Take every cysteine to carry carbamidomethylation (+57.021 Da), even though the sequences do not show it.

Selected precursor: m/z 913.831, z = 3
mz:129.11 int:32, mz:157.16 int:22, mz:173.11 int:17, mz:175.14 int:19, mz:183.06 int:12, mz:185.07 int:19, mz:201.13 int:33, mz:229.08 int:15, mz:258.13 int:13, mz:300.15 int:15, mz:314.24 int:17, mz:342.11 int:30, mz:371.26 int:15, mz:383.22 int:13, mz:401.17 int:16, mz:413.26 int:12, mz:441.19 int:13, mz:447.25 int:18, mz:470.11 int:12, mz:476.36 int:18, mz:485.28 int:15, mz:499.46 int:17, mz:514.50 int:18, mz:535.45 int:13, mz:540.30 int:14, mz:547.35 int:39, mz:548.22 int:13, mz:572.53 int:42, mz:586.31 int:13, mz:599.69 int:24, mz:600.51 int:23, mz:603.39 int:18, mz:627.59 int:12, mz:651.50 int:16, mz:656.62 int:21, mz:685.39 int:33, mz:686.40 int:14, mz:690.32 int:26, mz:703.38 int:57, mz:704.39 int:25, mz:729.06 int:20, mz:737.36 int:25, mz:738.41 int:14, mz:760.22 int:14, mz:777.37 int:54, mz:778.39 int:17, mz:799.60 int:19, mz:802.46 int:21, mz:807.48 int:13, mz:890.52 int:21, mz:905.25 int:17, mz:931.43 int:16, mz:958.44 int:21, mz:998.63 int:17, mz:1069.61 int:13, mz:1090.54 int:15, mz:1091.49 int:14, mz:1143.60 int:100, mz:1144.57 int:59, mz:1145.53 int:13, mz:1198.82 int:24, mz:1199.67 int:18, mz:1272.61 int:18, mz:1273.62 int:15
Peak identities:
| m/z | ion |
|---|---|
| 476.36 | y5 |
| 547.35 | y6 |
| 703.38 | y8 |
| 802.46 | y9 |
| 931.43 | y10 |
| 1143.60 | y12 |
| 572.53 | y12 2+ |
| 1272.61 | y13 |
| 485.28 | b4 |
| 586.31 | b5 |
| 998.63 | b9 |
| 1069.61 | b10 |
| 535.45 | b10 2+ |
| 1198.82 | b11 |
| 656.62 | b12 2+ |
| 905.25 | b17 2+ |
| 129.11 | y1-H2O or b2 2+ |
| 685.39 | b6 or b13 2+ |
| 548.22 | y6 13C |
| 704.39 | y8 13C |
| 1144.57 | y12 13C |
| 1199.67 | b11 13C |
| 1273.62 | y13 13C |
Peptide call: KKEVTVLSLAEIGVEPDEVGVANAGSK (prob. 99%)
Modifications: none
Formula: C119H203N31O42
Explained intensity: 46%
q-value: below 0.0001
Neutral mass: 2738.471 Da

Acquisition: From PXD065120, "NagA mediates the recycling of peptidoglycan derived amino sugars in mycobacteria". Sampled organism(s): Mycolicibacterium smegmatis. The sample: material: whole cells; medium: Middlebrook 7H9; time: mid-exponential phase (OD600 0.8); genotype: wild type. Proteins were proteolysed with trypsin. Spectra were acquired on Orbitrap Fusion. Fragment masses are of low resolution, good to about 0.5 m/z.